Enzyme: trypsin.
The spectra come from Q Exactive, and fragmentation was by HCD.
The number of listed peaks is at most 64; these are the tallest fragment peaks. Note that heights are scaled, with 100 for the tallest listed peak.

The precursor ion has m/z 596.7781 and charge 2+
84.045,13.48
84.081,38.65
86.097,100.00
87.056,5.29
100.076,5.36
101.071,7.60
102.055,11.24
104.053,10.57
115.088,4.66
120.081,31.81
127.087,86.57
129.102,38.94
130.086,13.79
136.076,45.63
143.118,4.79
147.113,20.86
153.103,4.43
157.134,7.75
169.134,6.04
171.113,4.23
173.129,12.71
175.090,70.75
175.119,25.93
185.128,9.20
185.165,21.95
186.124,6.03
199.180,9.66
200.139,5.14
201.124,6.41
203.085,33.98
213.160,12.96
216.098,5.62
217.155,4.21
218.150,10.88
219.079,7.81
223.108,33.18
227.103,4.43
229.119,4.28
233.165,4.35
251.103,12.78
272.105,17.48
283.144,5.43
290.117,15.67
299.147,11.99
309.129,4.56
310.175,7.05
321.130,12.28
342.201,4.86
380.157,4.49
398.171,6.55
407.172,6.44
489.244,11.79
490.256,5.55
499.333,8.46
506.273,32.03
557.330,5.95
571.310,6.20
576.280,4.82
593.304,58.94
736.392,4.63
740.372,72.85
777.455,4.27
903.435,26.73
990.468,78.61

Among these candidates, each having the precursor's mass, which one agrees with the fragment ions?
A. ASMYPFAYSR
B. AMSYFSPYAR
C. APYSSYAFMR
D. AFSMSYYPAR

Option B, AMSYFSPYAR. The b and y ion matches total 4 for A, 8 for B, 1 for C and 2 for D.

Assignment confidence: 99%
Assigned peaks: y8 at 990.468 | y6 at 740.372 | a2 at 175.090 | y5 at 593.304 | Y immonium at 136.076 | b2 at 203.085 | SY-CO internal at 223.108 | y4 at 506.273 | F immonium at 120.081 | y7 at 903.435 | y1 at 175.119 | b3-H2O at 272.105 | b3 at 290.117 | SY internal at 251.103 | y4-NH3 at 489.244 | M immonium at 104.053 | MS internal at 219.079 | SYF internal at 398.171 | y5-NH3 at 576.280